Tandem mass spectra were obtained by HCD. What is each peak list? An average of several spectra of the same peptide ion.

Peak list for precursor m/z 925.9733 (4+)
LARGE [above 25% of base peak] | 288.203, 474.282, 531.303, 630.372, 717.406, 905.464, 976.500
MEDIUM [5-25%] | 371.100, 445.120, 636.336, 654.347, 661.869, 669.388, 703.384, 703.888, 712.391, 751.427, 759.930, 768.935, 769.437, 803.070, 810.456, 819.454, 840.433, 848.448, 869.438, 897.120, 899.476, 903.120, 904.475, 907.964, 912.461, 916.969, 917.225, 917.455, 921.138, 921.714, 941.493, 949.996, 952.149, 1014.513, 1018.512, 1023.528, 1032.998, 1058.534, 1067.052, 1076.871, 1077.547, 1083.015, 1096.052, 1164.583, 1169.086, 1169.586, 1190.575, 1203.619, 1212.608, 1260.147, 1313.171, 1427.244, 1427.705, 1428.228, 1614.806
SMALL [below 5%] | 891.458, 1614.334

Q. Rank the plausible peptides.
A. ESGPALVKPTQTLTLTC(+57.02)TFSGFSLSTAGMSVGWIR
How sure: firm
Alternatives: none found

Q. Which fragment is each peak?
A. 288.203 is y2; 474.282 is y3; 531.303 is y4; 630.372 is y5; 717.406 is y6; 848.448 is y7; 905.464 is y8; 976.500 is y9; 1077.547 is y10; 1164.583 is y11; 1083.015 is y20(2+); 654.347 is b7; 661.869 is b13(2+); 712.391 is b14(2+); 768.935 is b15(2+); 819.454 is b16(2+); 899.476 is b17(2+); 949.996 is b18(2+); 1023.528 is b19(2+); 1067.052 is b20(2+); 1169.086 is b22(2+); 1212.608 is b23(2+); 636.336 is b7-H2O; 703.384 is b14-H2O(2+); 703.888 is b14-NH3(2+); 759.930 is b15-H2O(2+); 810.456 is b16-H2O(2+); 941.493 is b18-NH3(2+); 1014.513 is b19-H2O(2+); 1058.534 is b20-NH3(2+); 1203.619 is b23-H2O(2+); 1260.147 is b24-H2O(2+); 921.714 is precursor-NH3(4+); 769.437 is b15(2+) iso1; 1169.586 is b22(2+) iso1